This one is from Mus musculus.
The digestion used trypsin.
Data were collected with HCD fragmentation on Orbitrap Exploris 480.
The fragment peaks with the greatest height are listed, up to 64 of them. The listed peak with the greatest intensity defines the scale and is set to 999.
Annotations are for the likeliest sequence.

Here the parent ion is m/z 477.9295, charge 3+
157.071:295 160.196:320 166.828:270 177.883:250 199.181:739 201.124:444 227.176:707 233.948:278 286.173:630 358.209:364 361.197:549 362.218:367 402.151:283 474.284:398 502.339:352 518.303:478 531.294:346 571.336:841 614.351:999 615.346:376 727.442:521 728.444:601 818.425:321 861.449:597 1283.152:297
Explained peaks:
y4++	286.173
y2	361.197
y3	474.284
b4	518.303
y4	571.336
b7	861.449
Assignment: IRTFLDDPIWR (fairly high, 90%)
Modifications: none | Elemental formula: C67H102N18O17 | Monoisotopic mass: 1430.7670 Da | Intensity explained: 30% | Bond coverage: 4 of 10 | Source protein: Cytoplasmic FMR1-interacting protein 1 (Cyfip1, Q7TMB8) | Residues: 1100-1110 | Organism: Mus musculus | Residues whose order the peaks leave open: I1-F4, L5-D7, W10-R11